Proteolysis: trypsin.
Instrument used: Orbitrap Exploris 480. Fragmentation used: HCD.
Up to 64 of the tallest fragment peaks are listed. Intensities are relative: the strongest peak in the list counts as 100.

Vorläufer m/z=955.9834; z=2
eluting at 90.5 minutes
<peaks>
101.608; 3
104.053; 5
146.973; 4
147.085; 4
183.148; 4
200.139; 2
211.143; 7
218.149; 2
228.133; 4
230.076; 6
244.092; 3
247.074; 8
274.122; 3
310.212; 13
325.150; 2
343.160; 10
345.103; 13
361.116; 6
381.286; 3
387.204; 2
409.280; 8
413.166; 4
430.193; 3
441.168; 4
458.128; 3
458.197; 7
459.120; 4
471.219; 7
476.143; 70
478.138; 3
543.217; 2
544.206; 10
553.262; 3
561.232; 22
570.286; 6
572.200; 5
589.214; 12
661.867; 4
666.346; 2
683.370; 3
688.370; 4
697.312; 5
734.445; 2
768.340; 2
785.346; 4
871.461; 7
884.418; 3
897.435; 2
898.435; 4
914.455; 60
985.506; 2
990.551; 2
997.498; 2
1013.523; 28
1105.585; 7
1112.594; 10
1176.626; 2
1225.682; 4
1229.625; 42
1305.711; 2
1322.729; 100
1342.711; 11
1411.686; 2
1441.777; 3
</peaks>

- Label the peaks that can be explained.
  218.149 [y2]; 914.455 [y9]; 1013.523 [y10]; 1112.594 [y11]; 1225.682 [y12]; 1322.729 [y13]; 661.867 [y13(2+)]; 247.074 [b2]; 361.116 [b3]; 476.143 [b4]; 898.435 [b8]; 997.498 [b9]; 200.139 [y2-18]; 897.435 [y9-17]; 1305.711 [y13-17]; 458.128 [b4-18]; 459.120 [b4-17]; 572.200 [b5-17]; 183.148 [int(IP-28)]; 211.143 [int(IP)]; 230.076 [int(DN)]; 310.212 [int(PLV)]; 343.160 [int(NDI)]; 345.103 [int(DND)]; 409.280 [int(PLVV)]; 104.053 [Imm-M]

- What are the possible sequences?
  MDNDIPLVVPEVNAADAK (confidence 99%)

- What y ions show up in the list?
  y2, y9, y10, y11, y12 and y13.

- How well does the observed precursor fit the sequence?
  Calculated m/z 955.9800 implies an error of +3.5 ppm.

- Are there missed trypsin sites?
  There are none.